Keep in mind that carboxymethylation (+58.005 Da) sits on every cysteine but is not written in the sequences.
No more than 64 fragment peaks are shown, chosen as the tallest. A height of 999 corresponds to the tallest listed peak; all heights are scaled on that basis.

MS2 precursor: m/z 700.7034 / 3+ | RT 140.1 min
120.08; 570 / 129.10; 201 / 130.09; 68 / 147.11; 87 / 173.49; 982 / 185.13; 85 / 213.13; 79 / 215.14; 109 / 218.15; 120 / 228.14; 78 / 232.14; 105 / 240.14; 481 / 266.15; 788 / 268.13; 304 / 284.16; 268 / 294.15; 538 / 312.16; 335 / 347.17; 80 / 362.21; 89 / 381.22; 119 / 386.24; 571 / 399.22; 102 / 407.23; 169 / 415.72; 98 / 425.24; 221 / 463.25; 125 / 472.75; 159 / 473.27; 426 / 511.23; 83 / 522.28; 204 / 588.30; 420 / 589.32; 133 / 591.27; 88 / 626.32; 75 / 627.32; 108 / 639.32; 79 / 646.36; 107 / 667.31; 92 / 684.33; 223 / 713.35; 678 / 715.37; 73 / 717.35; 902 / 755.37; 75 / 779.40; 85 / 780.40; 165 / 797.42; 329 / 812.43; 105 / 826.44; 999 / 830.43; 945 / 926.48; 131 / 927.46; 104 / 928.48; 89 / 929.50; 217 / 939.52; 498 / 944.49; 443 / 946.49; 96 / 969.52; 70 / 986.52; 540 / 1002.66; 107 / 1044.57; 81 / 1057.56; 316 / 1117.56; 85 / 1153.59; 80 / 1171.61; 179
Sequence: LAGGNDVGIFVAGVLEDSPAAK (prob. 99%)
Modifications: none; Formula: C93H150N24O31; Precursor mass error: -0.7 ppm; Cleavages seen: 15 of 21; Organism: Homo sapiens; Measured neutral mass: 2099.088 Da; Order not shown by the fragments: L1-A2, G3-V7, P19-A20
What each peak is:
830.43: y8
717.35: y7
386.24: y4
120.08: imm F
986.52: y10
240.14: PAA internal
944.49: b10
473.27: y5
588.30: y6
797.42: b9
1057.56: y11
684.33: b8
929.50: y9
129.10: y1-18
1171.61: b13
780.40: b9-17
926.48: b10-18
218.15: y2
627.32: b7
812.43: y8-18
927.46: b10-17
415.72: y8^2+
667.31: b8-17
147.11: y1
779.40: b9-18
185.13: b2
511.23: b6-17
1153.59: b13-18
228.14: y5-18^2+
130.09: y1-17

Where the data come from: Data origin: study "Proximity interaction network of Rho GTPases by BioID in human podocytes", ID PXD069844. The sample derives from Homo sapiens. Conditions of this sample: material: immortalized podocytes, streptavidin pulldown; treatment: BioID bait Cdc42; genotype: wild type. The protease used was trypsin. Instrument: Orbitrap Fusion.